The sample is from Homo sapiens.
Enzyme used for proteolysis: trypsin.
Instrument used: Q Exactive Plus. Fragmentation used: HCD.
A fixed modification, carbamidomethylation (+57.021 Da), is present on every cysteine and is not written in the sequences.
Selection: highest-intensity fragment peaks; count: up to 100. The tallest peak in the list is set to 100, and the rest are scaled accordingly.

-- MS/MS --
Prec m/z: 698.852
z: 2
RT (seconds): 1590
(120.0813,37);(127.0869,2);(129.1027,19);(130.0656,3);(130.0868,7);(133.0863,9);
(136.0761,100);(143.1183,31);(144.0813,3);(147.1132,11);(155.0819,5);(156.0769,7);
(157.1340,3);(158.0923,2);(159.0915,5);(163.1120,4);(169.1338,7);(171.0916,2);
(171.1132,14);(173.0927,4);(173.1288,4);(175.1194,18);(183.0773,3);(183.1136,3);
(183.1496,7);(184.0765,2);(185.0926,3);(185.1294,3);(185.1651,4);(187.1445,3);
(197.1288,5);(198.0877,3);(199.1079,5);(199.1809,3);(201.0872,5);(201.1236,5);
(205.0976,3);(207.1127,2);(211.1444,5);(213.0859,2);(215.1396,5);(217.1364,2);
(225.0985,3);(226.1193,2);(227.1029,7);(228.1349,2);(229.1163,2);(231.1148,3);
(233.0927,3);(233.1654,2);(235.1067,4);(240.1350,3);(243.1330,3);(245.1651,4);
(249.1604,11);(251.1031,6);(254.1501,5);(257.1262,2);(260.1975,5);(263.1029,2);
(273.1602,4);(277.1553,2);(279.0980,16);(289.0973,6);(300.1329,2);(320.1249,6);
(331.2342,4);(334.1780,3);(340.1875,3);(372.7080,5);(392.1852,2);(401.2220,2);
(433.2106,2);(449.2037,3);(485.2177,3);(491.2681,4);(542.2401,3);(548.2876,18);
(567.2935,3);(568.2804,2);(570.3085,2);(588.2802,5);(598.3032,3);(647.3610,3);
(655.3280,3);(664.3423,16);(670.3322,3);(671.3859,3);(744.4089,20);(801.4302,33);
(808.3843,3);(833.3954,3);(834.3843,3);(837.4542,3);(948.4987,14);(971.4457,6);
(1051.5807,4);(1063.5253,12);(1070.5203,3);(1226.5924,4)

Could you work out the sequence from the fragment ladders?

Precursor m/z 698.852 at 2+ works out to 1395.689 Da neutral mass.

y ladder (C-terminus first), start = water + proton (19.018):
y1 147.1132: +128.0954 = K
y2 260.1975: +113.0843 = L/I
y3 331.2342: +71.0367 = A
y4 491.2681: +160.0339 = C(+57.02)
y5 548.2876: +57.0195 = G
y6 647.3610: +99.0734 = V
y7 744.4089: +97.0479 = P
y8 801.4302: +57.0213 = G
y9 948.4987: +147.0685 = F
y10 1063.5253: +115.0266 = D
y11 1226.5924: +163.0671 = Y
Step from the last y ion to MH+: 170.10 = possibly A + V, or G + L/I

Start at 1.007 (a proton) and follow the b series from the N-terminus:
b2 171.1132: +170.1059 = possibly A + V, or G + L/I
b3 334.1780: +163.0648 = Y
b4 449.2037: +115.0257 = D

From these steps alone: <170.1059>YDFGPVGCALK. Read L as L or I.

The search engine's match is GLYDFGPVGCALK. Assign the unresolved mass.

- GL: calculated 170.106, observed 170.1059
Calculated mass 1395.686 Da; observed 1395.689 Da.

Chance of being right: 99%
Annotated peaks: 120.0813 [immonium F]; 127.0869 [GP-CO internal]; 129.1027 [y1-H2O]; 130.0868 [y1-NH3]; 136.0761 [immonium Y]; 143.1183 [a2]; 147.1132 [y1]; 155.0819 [GP internal]; 157.1340 [AL-CO internal]; 169.1338 [PV-CO internal]; 171.1132 [b2]; 185.1294 [AL internal]; 197.1288 [PV internal]; 205.0976 [FG internal]; 235.1067 [DF-CO internal]; 249.1604 [LY-CO internal]; 251.1031 [YD-CO internal]; 254.1501 [GPV internal]; 260.1975 [y2]; 263.1029 [DF internal]; 277.1553 [LY internal]; 279.0980 [YD internal]; 289.0973 [GCA internal]; 320.1249 [DFG internal]; 331.2342 [y3]; 334.1780 [b3]; 372.7080 [y7^2]; 392.1852 [LYD internal]; 401.2220 [y8^2]; 449.2037 [b4]; 485.2177 [PVGCA internal]; 491.2681 [y4]; 548.2876 [y5]; 598.3032 [PVGCAL internal]; 647.3610 [y6]; 744.4089 [y7]; 801.4302 [y8]; 948.4987 [y9]; 1063.5253 [y10]; 1226.5924 [y11]